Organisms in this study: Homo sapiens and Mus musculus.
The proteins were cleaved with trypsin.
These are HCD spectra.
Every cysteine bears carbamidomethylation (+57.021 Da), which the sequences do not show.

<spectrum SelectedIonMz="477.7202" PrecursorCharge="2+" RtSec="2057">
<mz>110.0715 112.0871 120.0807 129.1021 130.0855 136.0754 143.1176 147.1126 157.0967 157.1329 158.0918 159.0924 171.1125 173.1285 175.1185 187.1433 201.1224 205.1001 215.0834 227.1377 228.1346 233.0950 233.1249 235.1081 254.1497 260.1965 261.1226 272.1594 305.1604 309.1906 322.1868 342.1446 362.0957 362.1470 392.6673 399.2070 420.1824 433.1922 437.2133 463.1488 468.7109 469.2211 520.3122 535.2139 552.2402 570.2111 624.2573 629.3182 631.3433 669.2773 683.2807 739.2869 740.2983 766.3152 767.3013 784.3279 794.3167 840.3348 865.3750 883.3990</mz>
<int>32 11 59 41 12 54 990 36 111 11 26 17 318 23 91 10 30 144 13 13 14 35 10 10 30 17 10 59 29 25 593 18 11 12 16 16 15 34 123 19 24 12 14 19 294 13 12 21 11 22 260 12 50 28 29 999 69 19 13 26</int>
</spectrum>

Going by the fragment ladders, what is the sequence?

The precursor at m/z 477.7202, charge 2+, has a neutral mass of 953.426 Da.

Series: y; read from: C-terminus; start: water plus a proton (19.018):
y1 175.1185: +156.1007 = R
y2 322.1868: +147.0683 = F
y3 437.2133: +115.0265 = D
y4 552.2402: +115.0269 = D
y5 683.2807: +131.0405 = M
y6 784.3279: +101.0472 = T
y7 883.3990: +99.0711 = V
The whole peptide (MH+) lies 71.03 above the last y ion, matching A

b ladder as read from the N-terminus, with a proton (1.007) as the base:
b2 171.1125: +170.1052 = a gap that fits A + V, or G + L/I (order open)
b3 272.1594: +101.0469 = T

AVTMDDFR is the matched peptide, and its calculated mass is 953.428 Da.

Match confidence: high, 99%
Fragment matches: 112.09 is Imm-R-NH3; 120.08 is Imm-F; 143.12 is a2; 158.09 is y1-NH3; 171.11 is b2; 173.13 is int(VT-CO); 175.12 is y1; 201.12 is int(VT); 205.10 is int(TM-CO); 215.08 is int(TM-H2O); 233.10 is int(TM); 254.15 is b3-H2O; 272.16 is b3; 305.16 is y2-NH3; 322.19 is y2; 342.14 is y5++; 392.67 is y6++; 420.18 is y3-NH3; 433.19 is y7-H2O++; 437.21 is y3; 463.15 is int(TMDD); 468.71 is parent-H2O++; 535.21 is y4-NH3; 552.24 is y4; 683.28 is y5; 766.32 is y6-H2O; 767.30 is y6-NH3; 784.33 is y6; 883.40 is y7